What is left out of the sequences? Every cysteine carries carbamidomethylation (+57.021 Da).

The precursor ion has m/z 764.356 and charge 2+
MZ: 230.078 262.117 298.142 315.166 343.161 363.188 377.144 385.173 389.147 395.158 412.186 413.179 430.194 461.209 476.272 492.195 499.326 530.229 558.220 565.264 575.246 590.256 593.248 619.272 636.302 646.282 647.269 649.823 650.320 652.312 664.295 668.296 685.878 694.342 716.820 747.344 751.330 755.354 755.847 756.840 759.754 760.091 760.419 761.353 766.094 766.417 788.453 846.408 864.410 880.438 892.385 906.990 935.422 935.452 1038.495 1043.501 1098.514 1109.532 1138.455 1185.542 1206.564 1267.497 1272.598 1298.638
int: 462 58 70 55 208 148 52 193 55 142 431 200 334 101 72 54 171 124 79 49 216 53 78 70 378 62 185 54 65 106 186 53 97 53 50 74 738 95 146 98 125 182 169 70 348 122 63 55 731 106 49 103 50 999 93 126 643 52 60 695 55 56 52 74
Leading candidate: DNLSYALDCISEK
Assignment confidence: 0.50
Not ruled out: DNLSYAIDCISEK [0.50]
Measured neutral mass: 1526.697 Da
Marked peaks (best match): 363.188 = y3, 476.272 = y4, 636.302 = y5, 751.330 = y6, 864.410 = y7, 935.452 = y8, 1098.514 = y9, 1185.542 = y10, 1298.638 = y11, 649.823 = y11++, 230.078 = b2, 343.161 = b3, 430.194 = b4, 664.295 = b6, 619.272 = y5-NH3, 846.408 = y7-H2O, 412.186 = b4-H2O, 575.246 = b5-H2O, 646.282 = b6-H2O, 647.269 = b6-NH3, 315.166 = a3, 755.354 = precursor-H2O++, 755.847 = precursor-NH3++, 389.147 = LDC internal, 650.320 = y11++ M+1

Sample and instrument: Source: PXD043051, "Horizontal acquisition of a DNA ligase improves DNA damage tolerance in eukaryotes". Derived from Adineta vaga. Sample details: material: whole animal soluble protein extract. The proteins underwent trypsin digestion. Tandem mass spectra were obtained on timsTOF Pro.